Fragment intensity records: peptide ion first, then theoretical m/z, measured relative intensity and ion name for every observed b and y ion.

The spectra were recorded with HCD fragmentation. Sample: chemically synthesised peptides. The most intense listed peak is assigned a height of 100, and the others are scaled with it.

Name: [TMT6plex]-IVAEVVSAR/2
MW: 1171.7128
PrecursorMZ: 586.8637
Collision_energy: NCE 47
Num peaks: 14
175.119 92 y1
246.156 16 y2
333.188 16 y3
343.254 58 b1
432.257 10 y4
442.323 33 b2
513.360 38 b3
531.325 31 y5
642.402 100 b4
660.367 6 y6
731.405 19 y7
741.471 26 b5
830.473 21 y8
840.539 3 b6

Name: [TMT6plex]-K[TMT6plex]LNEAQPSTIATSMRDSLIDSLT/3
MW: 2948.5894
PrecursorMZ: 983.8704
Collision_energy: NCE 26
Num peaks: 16
233.150 11 y2
507.821 11 b5^2
571.850 100 b6^2
663.893 11 b8^2
714.417 17 b9^2
770.959 22 b10^2
806.477 22 b11^2
857.001 11 b12^2
904.459 11 y17^2
1142.693 17 b6
1201.659 11 b18^2
1258.201 17 b19^2
1315.715 11 b20^2
1338.657 6 y12
1359.231 11 b21^2
1409.694 11 y13

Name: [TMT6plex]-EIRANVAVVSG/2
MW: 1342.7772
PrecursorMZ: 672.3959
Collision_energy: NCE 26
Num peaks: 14
163.071 7 y2
262.140 5 y3
359.213 3 b1
407.243 1 b5^2
456.777 2 b6^2
492.295 15 b7^2
541.830 62 b8^2
591.364 100 b9^2
634.880 42 b10^2
912.546 2 b6
983.584 5 b7
985.579 3 y10
1082.652 12 b8
1181.720 4 b9

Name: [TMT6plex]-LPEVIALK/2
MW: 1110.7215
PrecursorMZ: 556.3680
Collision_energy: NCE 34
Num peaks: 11
147.113 40 y1
260.197 28 y2
331.234 18 y3
343.254 27 b1
444.318 3 y4
569.350 25 b3
668.418 100 b4
769.482 10 y7
781.502 47 b5
852.539 79 b6
965.623 16 b7

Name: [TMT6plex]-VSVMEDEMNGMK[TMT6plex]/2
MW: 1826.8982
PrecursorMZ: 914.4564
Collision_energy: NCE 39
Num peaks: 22
329.239 93 b1
376.276 94 y1
416.271 100 b2
507.316 19 y2
515.339 57 b3
564.338 47 y3
646.380 32 b4
678.381 31 y4
775.422 19 b5
809.421 20 y5
890.449 52 b6
938.464 28 y6
1019.492 29 b7
1053.491 15 y7
1150.532 11 b8
1182.533 11 y8
1264.575 11 b9
1313.574 17 y9
1321.597 9 b10
1412.642 4 y10
1452.637 6 b11
1499.674 15 y11

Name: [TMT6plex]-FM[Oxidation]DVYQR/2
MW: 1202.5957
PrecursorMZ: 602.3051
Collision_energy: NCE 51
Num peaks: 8
175.119 100 y1
303.178 11 y2
377.239 33 b1
466.241 9 y3
524.274 3 b2
565.309 44 y4
639.301 11 b3
680.336 8 y5

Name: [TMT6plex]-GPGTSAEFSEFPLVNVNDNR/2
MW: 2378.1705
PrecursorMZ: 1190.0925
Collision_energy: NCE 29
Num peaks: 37
175.119 13 y1
287.192 26 b1
289.162 100 y2
384.244 2 b2
404.189 7 y3
441.266 9 b3
518.232 14 y4
542.314 16 b4
617.300 10 y5
629.346 15 b5
700.383 16 b6
702.349 1 y12^2
731.343 38 y6
829.425 42 b7
830.411 18 y7
943.496 4 y8
976.494 23 b8
1040.548 66 y9
1047.000 17 y19^2
1063.526 14 b9
1187.617 41 y10
1192.568 47 b10
1316.659 10 y11
1339.637 66 b11
1403.691 22 y12
1436.690 3 b12
1549.774 16 b13
1550.760 35 y13
1648.842 22 b14
1679.802 11 y14
1750.839 9 y15
1762.885 7 b15
1837.871 11 y16
1861.953 6 b16
1938.919 2 y17
1975.996 2 b17
1995.941 2 y18

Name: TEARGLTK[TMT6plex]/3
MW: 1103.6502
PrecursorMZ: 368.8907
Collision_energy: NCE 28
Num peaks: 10
231.098 7 b2
239.165 2 y2^2
376.276 13 y1
402.269 3 y5^2
437.787 100 y6^2
477.323 12 y2
502.309 66 y7^2
515.257 1 b5
628.341 5 b6
647.429 3 y4

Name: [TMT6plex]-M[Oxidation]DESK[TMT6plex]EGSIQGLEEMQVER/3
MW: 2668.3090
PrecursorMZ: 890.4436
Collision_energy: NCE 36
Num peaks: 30
175.119 100 y1
304.162 11 y2
377.206 5 b1
403.230 14 y3
492.233 7 b2
533.286 4 b5^2
597.807 7 b6^2
626.318 6 b7^2
662.329 49 y5
669.834 13 b8^2
726.376 8 b9^2
790.406 16 b10^2
791.372 42 y6
818.916 14 b11^2
875.458 9 b12^2
920.414 25 y7
939.980 8 b13^2
981.512 16 y15^2
1004.501 11 b14^2
1025.028 24 y16^2
1033.498 16 y8
1089.549 37 y17^2
1090.520 71 y9
1147.063 20 y18^2
1218.578 34 y10
1248.106 5 b18^2
1331.662 17 y11
1418.694 12 y12
1475.716 31 y13
1604.758 15 y14

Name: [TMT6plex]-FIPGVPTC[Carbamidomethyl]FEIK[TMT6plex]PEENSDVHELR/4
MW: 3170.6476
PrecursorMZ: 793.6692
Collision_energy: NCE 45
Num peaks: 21
175.119 16 y1
277.656 2 y4^2
288.203 19 y2
377.239 90 b1
417.246 5 y3
490.323 100 b2
554.305 9 y4
587.375 5 b3
644.397 86 b4
653.373 32 y5
743.465 29 b5
768.400 4 y6
841.439 5 y12^2
855.432 4 y7
897.981 3 y13^2
962.502 2 y14^2
969.475 7 y8
1036.036 2 y15^2
1098.517 7 y9
1227.560 2 y10
1324.613 23 y11

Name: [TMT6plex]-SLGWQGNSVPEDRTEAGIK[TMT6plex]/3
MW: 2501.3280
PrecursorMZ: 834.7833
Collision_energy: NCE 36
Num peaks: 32
317.202 42 b1
376.276 58 y1
430.286 33 b2
487.308 33 b3
489.360 8 y2
502.309 100 y7^2
546.381 25 y3
559.822 58 y8^2
617.418 33 y4
672.870 50 y10^2
673.387 67 b4
722.404 8 y11^2
765.920 8 y12^2
801.446 33 b5
828.421 17 b13^2
847.509 25 y6
851.452 33 y14^2
858.467 17 b6
915.481 17 y15^2
943.466 17 b15^2
972.510 17 b7
1003.610 17 y7
1007.495 17 b17^2
1008.521 17 y16^2
1037.032 33 y17^2
1059.542 33 b8
1064.037 17 b18^2
1093.574 25 y18^2
1158.610 42 b9
1344.732 25 y10
1384.706 8 b11
1499.733 17 b12

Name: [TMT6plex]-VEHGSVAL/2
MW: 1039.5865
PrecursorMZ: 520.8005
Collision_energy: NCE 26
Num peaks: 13
132.102 3 y1
203.139 9 y2
302.207 2 y3
326.684 13 b4^2
370.200 78 b5^2
419.735 93 b6^2
455.253 100 b7^2
458.281 4 b2
595.340 13 b3
652.362 5 b4
739.394 11 b5
838.462 10 b6
909.499 2 b7

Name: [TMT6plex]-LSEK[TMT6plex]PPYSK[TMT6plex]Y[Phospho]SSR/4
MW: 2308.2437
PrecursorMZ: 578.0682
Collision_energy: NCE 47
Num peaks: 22
175.119 56 y1
262.151 10 y2
343.254 37 b1
349.183 8 y3
430.286 25 b2
458.797 100 b4^2
507.323 8 b5^2
518.755 3 y6^2
559.329 39 b3
573.353 5 b9^3
584.315 2 y10^3
592.213 6 y4
627.329 2 y11^3
637.381 5 b7^2
648.813 10 y8^2
680.897 4 b8^2
697.339 13 y9^2
712.385 4 b12^3
916.587 3 b4
940.490 3 y11^2
1036.503 2 y6
1393.672 5 y9